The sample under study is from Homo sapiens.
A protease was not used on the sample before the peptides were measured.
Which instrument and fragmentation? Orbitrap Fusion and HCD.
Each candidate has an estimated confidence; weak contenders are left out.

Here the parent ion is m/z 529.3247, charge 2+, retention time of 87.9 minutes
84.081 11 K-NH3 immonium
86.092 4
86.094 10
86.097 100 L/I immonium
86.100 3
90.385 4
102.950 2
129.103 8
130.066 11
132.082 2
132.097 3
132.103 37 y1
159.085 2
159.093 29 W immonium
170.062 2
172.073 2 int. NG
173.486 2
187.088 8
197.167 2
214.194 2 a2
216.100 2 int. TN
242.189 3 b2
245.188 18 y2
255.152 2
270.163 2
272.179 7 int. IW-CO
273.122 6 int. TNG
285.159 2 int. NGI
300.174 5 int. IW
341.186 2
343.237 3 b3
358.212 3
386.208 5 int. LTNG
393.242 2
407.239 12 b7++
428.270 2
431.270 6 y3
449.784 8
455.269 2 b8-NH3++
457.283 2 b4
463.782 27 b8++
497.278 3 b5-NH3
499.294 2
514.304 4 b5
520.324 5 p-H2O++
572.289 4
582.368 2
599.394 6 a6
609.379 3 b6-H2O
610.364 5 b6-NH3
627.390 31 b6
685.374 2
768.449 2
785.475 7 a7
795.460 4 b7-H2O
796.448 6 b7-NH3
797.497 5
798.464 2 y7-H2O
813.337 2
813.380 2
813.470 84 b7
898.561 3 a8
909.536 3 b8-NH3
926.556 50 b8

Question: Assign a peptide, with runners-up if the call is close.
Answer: KLTNGIWIL (prob. 0.99)

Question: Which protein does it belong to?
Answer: AP-2 complex subunit beta (AP2B1, P63010), residues 892 to 900.

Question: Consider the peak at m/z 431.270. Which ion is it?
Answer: The peak at m/z 431.270 is y3: the last 3 residues (WIL), charge 1+.

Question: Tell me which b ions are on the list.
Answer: b2, b3, b4, b5, b6, b7 and b8.

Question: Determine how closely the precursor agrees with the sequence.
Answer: Calculated m/z: 529.3239; error: +1.6 ppm.